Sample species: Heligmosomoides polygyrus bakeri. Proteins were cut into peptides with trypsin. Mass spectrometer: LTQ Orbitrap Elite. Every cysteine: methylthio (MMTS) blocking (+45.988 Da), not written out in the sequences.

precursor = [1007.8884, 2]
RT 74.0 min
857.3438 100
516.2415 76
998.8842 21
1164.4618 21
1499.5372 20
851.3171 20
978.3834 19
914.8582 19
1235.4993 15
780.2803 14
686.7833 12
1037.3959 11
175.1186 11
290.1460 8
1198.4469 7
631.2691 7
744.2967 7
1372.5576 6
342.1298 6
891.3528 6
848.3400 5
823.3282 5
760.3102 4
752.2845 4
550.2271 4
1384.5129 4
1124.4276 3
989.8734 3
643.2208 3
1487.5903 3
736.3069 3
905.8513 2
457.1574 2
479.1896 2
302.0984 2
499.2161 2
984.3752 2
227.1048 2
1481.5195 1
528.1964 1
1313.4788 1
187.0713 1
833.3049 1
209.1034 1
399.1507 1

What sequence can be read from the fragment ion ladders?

The neutral mass of the precursor (m/z 1007.8884, 2+) is 2013.762 Da.

y ions: C-terminus first, starting mass water plus a proton (19.018):
y1 175.1186: +156.1008 = R
y2 290.1460: +115.0274 = D
y4 516.2415: +226.0955 = possibly E + P (order not shown)
y5 631.2691: +115.0276 = D
y6 760.3102: +129.0411 = E
y7 891.3528: +131.0426 = M
y8 978.3834: +87.0306 = S
y9 1164.4618: +186.0784 = W
y10 1235.4993: +71.0375 = A
y11 1372.5576: +137.0583 = H
y12 1487.5903: +115.0327 = D
Intact peptide (MH+) less the final y ion: 527.18 = an unresolved gap

The b-ion series, read from the N-terminus, with a start of 1.007 (one proton):
b ion 187.0713: +186.0640 = possibly W, or A + D, or E + G (order not shown)
b ion 302.0984: +115.0271 = D
b ion 399.1507: +97.0523 = P
b ion 528.1964: +129.0457 = E
b ion 643.2208: +115.0244 = D
b ion 780.2803: +137.0595 = H
b ion 851.3171: +71.0368 = A
b ion 1037.3959: +186.0788 = W
b ion 1124.4276: +87.0317 = S
b ion 1384.5129: +260.0853 = possibly E + M (order not shown)
b ion 1499.5372: +115.0243 = D

Together the steps give [186.0640]DPEDHAWSMED[226.0955]DR, with each open stretch written as its mass.

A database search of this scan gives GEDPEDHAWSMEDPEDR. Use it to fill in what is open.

186.0640 Da is GE, whose residues add up to 186.064.
226.0955 Da is PE, whose residues add up to 226.095.
Its calculated mass is 2013.765 Da, and the precursor gives 2013.762.

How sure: very strong, 99%
Assignments: 175.1186 y1 | 187.0713 b2 | 209.1034 int. HA | 227.1048 int. PE | 290.1460 y2 | 302.0984 b3 | 342.1298 int. EDP | 399.1507 b4 | 457.1574 int. DPED | 479.1896 int. PEDH | 499.2161 y4-NH3 | 516.2415 y4 | 528.1964 b5 | 550.2271 int. PEDHA | 631.2691 y5 | 643.2208 b6 | 686.7833 y11++ | 736.3069 int. PEDHAW | 744.2967 y12++ | 752.2845 a7 | 760.3102 y6 | 780.2803 b7 | 833.3049 b8-H2O | 848.3400 y14-H2O++ | 851.3171 b8 | 857.3438 y14++ | 891.3528 y7 | 905.8513 y15-H2O++ | 914.8582 y15++ | 978.3834 y8 | 998.8842 precursor-H2O++ | 1037.3959 b9 | 1124.4276 b10 | 1164.4618 y9 | 1235.4993 y10 | 1372.5576 y11 | 1384.5129 b12 | 1481.5195 b13-H2O | 1487.5903 y12 | 1499.5372 b13